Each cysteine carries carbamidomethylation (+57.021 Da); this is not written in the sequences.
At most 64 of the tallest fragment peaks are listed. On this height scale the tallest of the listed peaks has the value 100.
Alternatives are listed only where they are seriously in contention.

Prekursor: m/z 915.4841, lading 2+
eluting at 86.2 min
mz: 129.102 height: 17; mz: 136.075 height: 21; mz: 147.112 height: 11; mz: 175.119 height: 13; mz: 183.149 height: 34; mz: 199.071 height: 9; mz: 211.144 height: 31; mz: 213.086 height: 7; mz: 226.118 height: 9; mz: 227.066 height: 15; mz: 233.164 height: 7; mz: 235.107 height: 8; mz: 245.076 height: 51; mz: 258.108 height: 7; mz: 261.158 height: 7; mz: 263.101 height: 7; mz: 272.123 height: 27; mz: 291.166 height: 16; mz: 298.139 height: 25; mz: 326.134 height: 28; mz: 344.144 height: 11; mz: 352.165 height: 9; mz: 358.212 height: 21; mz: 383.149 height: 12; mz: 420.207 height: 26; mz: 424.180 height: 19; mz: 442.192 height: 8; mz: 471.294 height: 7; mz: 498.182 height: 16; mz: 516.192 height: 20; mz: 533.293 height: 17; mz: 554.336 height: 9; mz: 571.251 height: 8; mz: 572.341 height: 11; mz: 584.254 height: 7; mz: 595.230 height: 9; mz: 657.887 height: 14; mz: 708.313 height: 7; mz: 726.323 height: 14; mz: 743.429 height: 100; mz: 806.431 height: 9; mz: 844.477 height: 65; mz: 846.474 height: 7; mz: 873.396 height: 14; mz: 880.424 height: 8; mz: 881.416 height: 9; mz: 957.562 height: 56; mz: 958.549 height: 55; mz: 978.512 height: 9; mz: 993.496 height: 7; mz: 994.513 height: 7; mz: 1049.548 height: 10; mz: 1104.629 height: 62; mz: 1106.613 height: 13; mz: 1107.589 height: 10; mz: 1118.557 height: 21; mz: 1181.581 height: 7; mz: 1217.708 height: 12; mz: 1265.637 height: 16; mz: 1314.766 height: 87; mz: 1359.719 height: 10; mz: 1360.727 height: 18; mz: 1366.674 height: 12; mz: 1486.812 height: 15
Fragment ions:
* 147.112 = y1
* 291.166 = y3
* 420.207 = y4
* 533.293 = y5
* 743.429 = y7
* 844.477 = y8
* 957.562 = y9
* 1104.629 = y10
* 1217.708 = y11
* 1314.766 = y12
* 657.887 = y12++
* 1486.812 = y14
* 245.076 = b2
* 344.144 = b3
* 516.192 = b5
* 726.323 = b7
* 873.396 = b8
* 129.102 = y1-H2O
* 227.066 = b2-H2O
* 326.134 = b3-H2O
* 498.182 = b5-H2O
* 595.230 = b6-H2O
* 708.313 = b7-H2O
* 183.149 = int(PL-CO)
* 211.144 = int(PL)
* 213.086 = int(DP)
* 233.164 = int(LF-CO)
* 261.158 = int(LF)
* 272.123 = int(DVG)
* 358.212 = int(PLF)
* 471.294 = int(PLFL)
* 572.341 = int(PLFLT)
Rank 1: EDVGDPLFLTPLIESGK
Estimated probability: 0.99
Modified residues: none; Calculated monoisotopic mass: 1828.9458 Da; Matched intensity: 68%; Bond coverage: 12 of 16; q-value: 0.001; Taxon: Nasonia vitripennis; Cleavage: one end was not made by the enzyme

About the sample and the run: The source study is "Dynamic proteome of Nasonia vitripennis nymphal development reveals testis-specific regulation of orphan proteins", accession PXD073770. Derived from Nasonia vitripennis. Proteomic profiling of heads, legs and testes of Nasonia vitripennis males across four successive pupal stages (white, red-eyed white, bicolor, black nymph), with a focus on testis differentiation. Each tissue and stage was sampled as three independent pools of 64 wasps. The proteins underwent trypsin digestion. What were the spectra measured on? Q Exactive HF.